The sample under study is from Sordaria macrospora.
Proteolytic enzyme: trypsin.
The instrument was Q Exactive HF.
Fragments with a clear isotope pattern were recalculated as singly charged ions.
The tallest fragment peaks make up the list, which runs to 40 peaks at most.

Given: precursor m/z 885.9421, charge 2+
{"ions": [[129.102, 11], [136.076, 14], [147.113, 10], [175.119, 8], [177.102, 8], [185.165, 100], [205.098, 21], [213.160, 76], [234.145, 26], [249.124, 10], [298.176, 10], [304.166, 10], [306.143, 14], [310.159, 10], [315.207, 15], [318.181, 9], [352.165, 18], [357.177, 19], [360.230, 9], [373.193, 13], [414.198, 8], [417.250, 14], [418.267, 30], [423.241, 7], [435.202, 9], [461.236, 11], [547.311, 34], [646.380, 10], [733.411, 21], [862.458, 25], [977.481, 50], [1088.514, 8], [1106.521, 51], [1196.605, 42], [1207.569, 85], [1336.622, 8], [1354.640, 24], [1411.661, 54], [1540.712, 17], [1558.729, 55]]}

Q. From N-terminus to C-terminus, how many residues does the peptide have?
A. 16 residues in total.

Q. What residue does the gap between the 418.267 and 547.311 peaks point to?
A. Observed difference: 129.044. Matching residue: glutamate (E). Residue mass: 129.043.

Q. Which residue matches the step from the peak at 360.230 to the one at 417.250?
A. Gap 57.020: glycine (G), residue mass 57.021.

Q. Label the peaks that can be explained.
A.
m/z 147.113: y1 +K
m/z 234.145: y2 +S
m/z 418.267: y4 +LA
m/z 547.311: y5 +E
m/z 646.380: y6 +V
m/z 733.411: y7 +S
m/z 862.458: y8 +E
m/z 977.481: y9 +D
m/z 1106.521: y10 +E
m/z 1207.569: y11 +T
m/z 1354.640: y12 +F
m/z 1411.661: y13 +G
m/z 1558.729: y14 +F
m/z 213.160: b2 +IV
m/z 360.230: b3 +F
m/z 417.250: b4 +G
m/z 129.102: y1-H2O
m/z 1088.514: y10-H2O
m/z 1336.622: y12-H2O
m/z 1540.712: y14-H2O
m/z 185.165: a2
m/z 177.102: FG-CO internal
m/z 205.098: FG internal
m/z 249.124: FT internal
m/z 304.166: VFG internal
m/z 306.143: GFT internal
m/z 352.165: FGF internal

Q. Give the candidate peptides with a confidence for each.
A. {"IVFGFTEDESVELASK": "99%"}

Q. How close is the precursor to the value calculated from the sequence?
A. Theory gives m/z 885.9434; the error is then -1.5 ppm.

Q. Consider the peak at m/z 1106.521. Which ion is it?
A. For m/z 1106.521, the assignment is y10: the last 10 residues (EDESVELASK), charge 1+.